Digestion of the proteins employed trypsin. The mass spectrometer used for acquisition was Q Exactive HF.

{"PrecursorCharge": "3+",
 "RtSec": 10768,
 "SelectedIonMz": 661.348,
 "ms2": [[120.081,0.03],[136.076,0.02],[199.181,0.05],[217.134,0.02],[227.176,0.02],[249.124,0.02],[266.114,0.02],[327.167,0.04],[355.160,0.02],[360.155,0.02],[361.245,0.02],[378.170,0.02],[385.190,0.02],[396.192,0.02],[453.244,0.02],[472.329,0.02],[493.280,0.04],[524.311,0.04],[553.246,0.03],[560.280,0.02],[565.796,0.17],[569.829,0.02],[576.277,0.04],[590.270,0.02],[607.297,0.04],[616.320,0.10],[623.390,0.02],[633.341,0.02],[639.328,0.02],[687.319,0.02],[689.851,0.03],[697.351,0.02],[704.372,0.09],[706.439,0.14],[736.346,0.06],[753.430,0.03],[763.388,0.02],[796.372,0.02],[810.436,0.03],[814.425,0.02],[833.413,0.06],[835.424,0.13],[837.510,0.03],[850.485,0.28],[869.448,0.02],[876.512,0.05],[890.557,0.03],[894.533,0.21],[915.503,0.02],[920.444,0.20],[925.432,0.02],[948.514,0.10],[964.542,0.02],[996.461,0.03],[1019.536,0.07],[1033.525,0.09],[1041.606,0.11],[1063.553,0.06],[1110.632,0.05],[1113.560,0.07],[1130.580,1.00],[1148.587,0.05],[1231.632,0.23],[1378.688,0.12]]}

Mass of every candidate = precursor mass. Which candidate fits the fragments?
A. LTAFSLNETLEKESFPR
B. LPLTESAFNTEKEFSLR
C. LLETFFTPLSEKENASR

It is C, LLETFFTPLSEKENASR.

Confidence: almost certain, 99%
Identified fragments: y10 at 1130.580; y11 at 1231.632; y8 at 920.444; y10(2+) at 565.796; y12 at 1378.688; y11(2+) at 616.320; y6 at 704.372; y9 at 1033.525; y10-17 at 1113.560; y7 at 833.413; a2 at 199.181; y5 at 576.277; y12(2+) at 689.851; immonium F at 120.081; y13(2+) at 763.388; int. ETF-18 at 360.155; b2 at 227.176; int. TF at 249.124; int. ETF at 378.170; int. TFF at 396.192